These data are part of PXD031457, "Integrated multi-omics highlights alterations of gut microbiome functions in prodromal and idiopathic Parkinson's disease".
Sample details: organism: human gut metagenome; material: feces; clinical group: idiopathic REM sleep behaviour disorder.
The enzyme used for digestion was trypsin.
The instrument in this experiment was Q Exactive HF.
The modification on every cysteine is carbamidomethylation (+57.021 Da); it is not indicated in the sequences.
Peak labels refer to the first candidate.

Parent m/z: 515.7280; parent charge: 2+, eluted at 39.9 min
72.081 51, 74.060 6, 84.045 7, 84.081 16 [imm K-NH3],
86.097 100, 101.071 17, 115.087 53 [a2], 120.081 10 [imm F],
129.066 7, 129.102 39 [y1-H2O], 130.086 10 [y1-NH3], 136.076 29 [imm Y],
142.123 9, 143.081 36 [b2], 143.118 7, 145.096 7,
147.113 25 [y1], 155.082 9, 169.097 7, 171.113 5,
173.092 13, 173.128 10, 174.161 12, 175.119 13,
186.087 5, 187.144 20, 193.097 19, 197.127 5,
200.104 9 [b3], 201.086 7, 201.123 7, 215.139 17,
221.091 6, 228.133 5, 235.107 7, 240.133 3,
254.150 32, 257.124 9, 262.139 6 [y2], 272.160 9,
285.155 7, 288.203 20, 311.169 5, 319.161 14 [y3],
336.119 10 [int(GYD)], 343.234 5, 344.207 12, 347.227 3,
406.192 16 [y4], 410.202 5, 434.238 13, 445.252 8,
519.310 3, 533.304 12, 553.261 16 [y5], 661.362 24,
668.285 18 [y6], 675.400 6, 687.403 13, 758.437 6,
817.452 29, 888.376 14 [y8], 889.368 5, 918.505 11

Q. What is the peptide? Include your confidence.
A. AAGYDFSGDK, confident, 99%

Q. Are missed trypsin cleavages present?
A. There are none.

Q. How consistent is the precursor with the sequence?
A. Theoretical m/z 515.7274; mass error +1.1 ppm.